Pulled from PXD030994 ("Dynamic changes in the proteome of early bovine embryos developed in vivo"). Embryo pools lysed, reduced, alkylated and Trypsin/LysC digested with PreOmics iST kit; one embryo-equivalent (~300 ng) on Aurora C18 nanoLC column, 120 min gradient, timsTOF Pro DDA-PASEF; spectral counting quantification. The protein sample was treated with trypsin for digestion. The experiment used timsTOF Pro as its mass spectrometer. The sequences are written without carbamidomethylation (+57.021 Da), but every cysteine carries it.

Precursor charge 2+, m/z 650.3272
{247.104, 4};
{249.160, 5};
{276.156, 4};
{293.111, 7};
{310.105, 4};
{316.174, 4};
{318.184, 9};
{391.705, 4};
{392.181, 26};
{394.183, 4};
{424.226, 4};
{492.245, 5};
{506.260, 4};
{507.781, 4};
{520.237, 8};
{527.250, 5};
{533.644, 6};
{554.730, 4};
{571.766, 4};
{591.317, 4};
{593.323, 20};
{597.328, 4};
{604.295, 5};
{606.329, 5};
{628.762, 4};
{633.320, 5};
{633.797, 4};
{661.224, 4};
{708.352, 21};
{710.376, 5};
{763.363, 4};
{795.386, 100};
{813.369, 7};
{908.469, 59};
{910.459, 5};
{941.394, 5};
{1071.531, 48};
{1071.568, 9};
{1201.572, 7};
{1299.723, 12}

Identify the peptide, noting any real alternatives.
VEYLSDGFLEK - 0.99

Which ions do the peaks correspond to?
y2 276.156, y5 593.323, y6 708.352, y7 795.386, y8 908.469, y9 1071.531, b3 392.181, int EY 293.111

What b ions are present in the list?
b3.

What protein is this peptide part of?
Unconventional myosin-Vb (MYO5B, A0A3Q1MKF2), residues 557 to 567.

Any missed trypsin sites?
None were missed.